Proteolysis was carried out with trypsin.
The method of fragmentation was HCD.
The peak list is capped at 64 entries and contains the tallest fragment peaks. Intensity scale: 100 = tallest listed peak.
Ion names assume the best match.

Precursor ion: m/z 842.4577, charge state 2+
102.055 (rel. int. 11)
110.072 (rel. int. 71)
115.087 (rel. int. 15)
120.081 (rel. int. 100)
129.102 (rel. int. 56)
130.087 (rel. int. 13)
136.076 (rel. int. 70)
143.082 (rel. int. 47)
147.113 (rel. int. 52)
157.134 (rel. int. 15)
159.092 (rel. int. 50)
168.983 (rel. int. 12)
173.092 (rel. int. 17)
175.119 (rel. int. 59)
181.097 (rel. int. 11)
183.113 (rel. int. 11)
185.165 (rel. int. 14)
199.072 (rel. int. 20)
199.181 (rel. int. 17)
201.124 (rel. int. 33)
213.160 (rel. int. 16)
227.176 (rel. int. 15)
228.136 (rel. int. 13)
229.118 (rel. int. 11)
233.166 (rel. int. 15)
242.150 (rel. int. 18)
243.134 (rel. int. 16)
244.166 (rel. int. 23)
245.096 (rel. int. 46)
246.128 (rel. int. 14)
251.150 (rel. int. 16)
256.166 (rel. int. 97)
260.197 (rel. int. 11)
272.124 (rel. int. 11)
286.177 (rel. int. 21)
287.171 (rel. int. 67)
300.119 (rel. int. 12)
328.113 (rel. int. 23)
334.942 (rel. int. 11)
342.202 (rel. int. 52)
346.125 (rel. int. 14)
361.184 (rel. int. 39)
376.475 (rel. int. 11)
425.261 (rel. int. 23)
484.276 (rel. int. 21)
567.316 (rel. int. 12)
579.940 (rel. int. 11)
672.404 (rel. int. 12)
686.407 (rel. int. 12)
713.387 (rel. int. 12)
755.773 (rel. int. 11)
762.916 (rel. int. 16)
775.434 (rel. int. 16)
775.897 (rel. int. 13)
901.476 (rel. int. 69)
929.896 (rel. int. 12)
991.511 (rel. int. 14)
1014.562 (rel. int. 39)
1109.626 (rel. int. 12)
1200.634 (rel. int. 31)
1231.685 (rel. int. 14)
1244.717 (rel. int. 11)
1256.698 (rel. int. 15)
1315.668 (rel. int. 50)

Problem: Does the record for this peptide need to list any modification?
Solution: Yes - carbamylation on the N-terminus.

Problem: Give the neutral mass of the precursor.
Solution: Multiplying (m/z − 1.00728) by 2 gives a neutral mass of 1682.901 Da.

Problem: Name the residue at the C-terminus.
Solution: R, that is, arginine.

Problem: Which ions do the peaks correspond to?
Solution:
y1 +R	175.119
y3 +GE	361.184
y6 +VLV	672.404
y8 +ND	901.476
y9 +I	1014.562
y10 +W	1200.634
y11 +D	1315.668
b1 +[Carbamyl]-V	143.082
b2 +L	256.166
b4 +ID	484.276
a1	115.087
int. LID	342.202
imm E	102.055
imm W	159.092

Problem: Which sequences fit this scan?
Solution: [Carbamyl]-VLIDWINDVLVGER
Posterior probability: 99%

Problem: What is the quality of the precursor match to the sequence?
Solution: The deviation from the calculated m/z of 842.4569 is +1.0 ppm.